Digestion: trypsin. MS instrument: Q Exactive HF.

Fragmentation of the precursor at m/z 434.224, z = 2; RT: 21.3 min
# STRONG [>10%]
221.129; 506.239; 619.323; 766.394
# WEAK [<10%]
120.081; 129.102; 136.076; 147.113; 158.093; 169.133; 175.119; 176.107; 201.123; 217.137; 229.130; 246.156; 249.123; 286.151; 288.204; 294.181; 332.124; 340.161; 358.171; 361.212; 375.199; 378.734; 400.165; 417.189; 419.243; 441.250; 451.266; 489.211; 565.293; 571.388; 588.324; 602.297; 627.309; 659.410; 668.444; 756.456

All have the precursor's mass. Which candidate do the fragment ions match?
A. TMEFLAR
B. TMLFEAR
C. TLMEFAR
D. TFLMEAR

The answer is TFLMEAR, option D.

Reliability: 99%
Ions assigned: 175.119 = y1+, 246.156 = y2+, 375.199 = y3+, 506.239 = y4+, 619.323 = y5+, 766.394 = y6+, 249.123 = b2+, 158.093 = y1-NH3+, 229.130 = y2-NH3+, 358.171 = y3-NH3+, 489.211 = y4-NH3+, 602.297 = y5-NH3+, 221.129 = a2+, 120.081 = imm. F